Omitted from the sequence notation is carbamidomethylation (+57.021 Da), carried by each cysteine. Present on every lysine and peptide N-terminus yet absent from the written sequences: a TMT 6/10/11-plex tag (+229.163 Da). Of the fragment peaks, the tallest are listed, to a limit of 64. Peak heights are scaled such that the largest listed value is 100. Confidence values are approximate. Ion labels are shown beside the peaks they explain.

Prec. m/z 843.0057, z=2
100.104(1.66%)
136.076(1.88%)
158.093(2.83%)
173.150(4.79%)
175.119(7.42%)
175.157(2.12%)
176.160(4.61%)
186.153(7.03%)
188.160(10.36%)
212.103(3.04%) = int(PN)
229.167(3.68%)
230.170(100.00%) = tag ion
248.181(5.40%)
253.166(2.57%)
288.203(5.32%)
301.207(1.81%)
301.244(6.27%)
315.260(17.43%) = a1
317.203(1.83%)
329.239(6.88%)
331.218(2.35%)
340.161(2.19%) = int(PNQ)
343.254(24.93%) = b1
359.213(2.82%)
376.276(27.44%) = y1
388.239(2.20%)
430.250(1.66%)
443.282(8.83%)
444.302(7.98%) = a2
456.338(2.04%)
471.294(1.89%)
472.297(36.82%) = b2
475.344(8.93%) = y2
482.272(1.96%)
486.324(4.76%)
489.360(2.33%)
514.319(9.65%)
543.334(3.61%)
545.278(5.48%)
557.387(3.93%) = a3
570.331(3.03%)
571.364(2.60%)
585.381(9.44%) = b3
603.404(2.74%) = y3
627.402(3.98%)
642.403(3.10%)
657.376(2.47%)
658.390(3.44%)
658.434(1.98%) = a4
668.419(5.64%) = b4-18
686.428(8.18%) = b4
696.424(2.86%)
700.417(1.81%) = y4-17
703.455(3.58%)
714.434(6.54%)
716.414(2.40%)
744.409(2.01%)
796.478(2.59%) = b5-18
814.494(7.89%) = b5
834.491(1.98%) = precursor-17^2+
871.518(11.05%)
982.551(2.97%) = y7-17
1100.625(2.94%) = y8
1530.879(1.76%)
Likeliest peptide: IELTQGPNQVK
Confidence in the match: 0.99
Theoretical neutral mass: 1683.9925 Da
Precursor mass error: +2.6 ppm
Explained intensity: 62%
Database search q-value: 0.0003
Measured neutral mass: 1683.997 Da

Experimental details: The sample analysed here came from Emiliania huxleyi. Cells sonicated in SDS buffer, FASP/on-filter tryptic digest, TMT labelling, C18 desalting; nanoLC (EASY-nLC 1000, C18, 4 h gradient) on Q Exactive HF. Proteins were cut into peptides with trypsin. These are HCD spectra acquired on Q Exactive HF.